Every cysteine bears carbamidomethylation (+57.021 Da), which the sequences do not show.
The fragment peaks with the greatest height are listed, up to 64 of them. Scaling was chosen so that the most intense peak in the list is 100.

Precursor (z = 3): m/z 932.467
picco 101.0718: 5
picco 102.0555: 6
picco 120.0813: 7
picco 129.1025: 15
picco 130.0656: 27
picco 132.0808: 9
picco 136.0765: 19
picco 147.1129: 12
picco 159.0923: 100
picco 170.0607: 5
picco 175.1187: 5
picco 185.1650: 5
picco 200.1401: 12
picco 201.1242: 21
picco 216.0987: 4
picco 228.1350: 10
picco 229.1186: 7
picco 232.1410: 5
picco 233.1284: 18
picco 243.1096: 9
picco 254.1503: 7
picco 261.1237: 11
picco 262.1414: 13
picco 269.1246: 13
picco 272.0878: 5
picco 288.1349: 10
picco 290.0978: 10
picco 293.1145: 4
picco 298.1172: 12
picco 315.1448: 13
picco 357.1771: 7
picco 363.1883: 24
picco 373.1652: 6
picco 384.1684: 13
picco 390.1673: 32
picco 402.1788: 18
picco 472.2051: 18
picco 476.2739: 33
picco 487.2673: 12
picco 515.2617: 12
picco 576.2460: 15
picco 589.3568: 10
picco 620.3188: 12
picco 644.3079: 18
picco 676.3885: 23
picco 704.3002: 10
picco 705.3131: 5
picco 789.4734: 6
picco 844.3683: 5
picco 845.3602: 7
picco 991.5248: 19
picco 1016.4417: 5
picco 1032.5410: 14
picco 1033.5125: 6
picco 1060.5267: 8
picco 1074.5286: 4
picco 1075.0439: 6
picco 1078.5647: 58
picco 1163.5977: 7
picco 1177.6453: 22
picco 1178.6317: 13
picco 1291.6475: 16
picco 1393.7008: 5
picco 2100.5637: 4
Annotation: 147.1129 y1 +K, 262.1414 y2 +D, 363.1883 y3 +T, 476.2739 y4 +L, 589.3568 y5 +I, 676.3885 y6 +S, 789.4734 y7 +L, 991.5248 y9 +SD, 1078.5647 y10 +S, 288.1349 b2 +WT, 402.1788 b3 +N, 515.2617 b4 +I, 644.3079 b5 +E, 129.1025 y1-H2O, 487.2673 y9-H2O++, 384.1684 b3-H2O, 1016.4417 b8-NH3, 200.1401 int(NI-CO), 201.1242 int(LS), 216.0987 int(TN), 228.1350 int(NI), 229.1186 int(DL), 233.1284 int(PY-CO), 261.1237 int(PY), 272.0878 int(SSD-H2O), 290.0978 int(SSD), 293.1145 int(YE), 315.1448 int(WQ), 357.1771 int(NIE), 390.1673 int(EPY), 576.2460 int(PYEW), 101.0718 Q immonium, 102.0555 E immonium, 136.0765 Y immonium, 159.0923 W immonium
ID: WTNIEPYEWQGTLVSSDLSILTDK (0.99)
Theoretical neutral mass: 2794.3701 Da; Cleavages seen: 13 of 23; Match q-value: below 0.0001; Order not fixed by the main ion series: W1-T2, P6-V14, S16-D17

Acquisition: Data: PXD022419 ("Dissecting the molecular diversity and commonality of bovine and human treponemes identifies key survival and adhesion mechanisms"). Digestion enzyme: trypsin. Instrument of acquisition: Q Exactive.